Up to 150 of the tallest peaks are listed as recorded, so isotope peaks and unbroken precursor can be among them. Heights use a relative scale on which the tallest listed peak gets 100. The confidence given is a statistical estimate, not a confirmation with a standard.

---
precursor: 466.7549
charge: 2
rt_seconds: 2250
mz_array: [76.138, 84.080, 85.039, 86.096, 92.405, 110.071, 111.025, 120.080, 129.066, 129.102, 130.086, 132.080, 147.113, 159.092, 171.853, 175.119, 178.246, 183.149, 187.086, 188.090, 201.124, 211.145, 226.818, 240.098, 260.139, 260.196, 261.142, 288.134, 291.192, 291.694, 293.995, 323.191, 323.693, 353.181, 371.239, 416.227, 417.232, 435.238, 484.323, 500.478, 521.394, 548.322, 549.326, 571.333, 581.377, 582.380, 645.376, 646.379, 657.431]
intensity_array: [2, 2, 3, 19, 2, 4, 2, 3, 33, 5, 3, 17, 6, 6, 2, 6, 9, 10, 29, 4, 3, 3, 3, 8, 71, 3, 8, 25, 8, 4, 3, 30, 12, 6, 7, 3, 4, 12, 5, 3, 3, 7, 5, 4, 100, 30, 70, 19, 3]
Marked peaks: y(1) 175.119; y(3) 435.238; y(4) 548.322; y(5) 645.376; y(5)^2+ 323.191; y(6)^2+ 416.227; b(2) 288.134; y(3)-64 371.239; y(4)-64 484.323; y(5)-64 581.377; y(5)-64^2+ 291.192; a(2) 260.139; int(PL-28) 183.149; int(PL) 211.145; imm L/I 86.096; imm W 159.092; a(2) M+1 261.142; y(5)-64^2+ M+1 291.694; y(5)^2+ M+1 323.693; y(4) M+1 549.326; y(5)-64 M+1 582.380; y(5) M+1 646.379
Assignment: TWPLLM(+15.99)R
Match probability: 0.99
Alternatives: none found
Modified residues: oxidation on M6; Calculated mass: 931.4950 Da; Error: +0.3 ppm; Backbone bonds with an ion: 5 of 6; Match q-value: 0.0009; Observed mass: 931.495 Da; Residues the ladder does not order: L5-M6

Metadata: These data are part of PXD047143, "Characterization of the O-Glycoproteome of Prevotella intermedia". Sample species: Prevotella intermedia ATCC 25611 = DSM 20706. Prevotella intermedia was fractionated into membrane, soluble, detergent-extracted inner membrane and outer membrane vesicle samples to characterise its O-glycoproteome. Some membrane and vesicle samples were partially deglycosylated with trifluoromethanesulfonic acid. Proteins were separated by SDS-PAGE into 12 gel segments, digested and analysed by LC-MS/MS. Sample conditions: strain: ATCC 25611. The digesting enzyme was trypsin. The mass spectrometer used for acquisition was Orbitrap Fusion Lumos.